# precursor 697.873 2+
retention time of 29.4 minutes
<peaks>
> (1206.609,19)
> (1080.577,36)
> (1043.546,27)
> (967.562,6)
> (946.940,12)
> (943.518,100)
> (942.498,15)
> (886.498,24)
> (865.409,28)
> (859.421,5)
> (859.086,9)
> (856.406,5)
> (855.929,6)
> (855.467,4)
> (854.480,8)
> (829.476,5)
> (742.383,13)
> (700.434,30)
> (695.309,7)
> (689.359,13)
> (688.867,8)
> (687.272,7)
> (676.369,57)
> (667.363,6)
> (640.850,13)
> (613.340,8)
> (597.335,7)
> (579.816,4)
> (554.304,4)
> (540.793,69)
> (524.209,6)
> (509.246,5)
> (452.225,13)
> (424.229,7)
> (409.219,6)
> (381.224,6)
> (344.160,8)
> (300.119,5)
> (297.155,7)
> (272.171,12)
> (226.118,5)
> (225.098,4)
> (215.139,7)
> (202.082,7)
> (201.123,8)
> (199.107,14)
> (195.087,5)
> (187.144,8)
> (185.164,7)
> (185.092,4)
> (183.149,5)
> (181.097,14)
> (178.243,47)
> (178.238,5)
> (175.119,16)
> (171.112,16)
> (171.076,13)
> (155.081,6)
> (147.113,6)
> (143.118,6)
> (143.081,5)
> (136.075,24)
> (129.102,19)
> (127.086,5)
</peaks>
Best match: [Carbamyl]-ASLHGGEPTTIIR
ID confidence: medium, 80%
Ions assigned:
int. PT-28 171.112
y1 175.119
int. PT-18 181.097
int. TI-28 187.144
int. HG 195.087
int. PT 199.107
int. SL 201.123
b2 202.082
int. TI 215.139
b3-18 297.155
a4 424.229
b4 452.225
b5 509.246
y10^2+ 540.793
y11^2+ 597.335
y12^2+ 640.850
p-18^2+ 688.867
p-17^2+ 689.359
b7 695.309
y6 700.434
y7 829.476
y8 886.498
y9 943.518
y10 1080.577

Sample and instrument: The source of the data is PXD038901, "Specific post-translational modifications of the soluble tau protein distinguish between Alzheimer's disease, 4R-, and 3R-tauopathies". Species sampled: Homo sapiens. Recorded for this sample: material: post mortem brain cortex. Digestion of the proteins employed trypsin. Data were collected with HCD fragmentation on Orbitrap Fusion Lumos.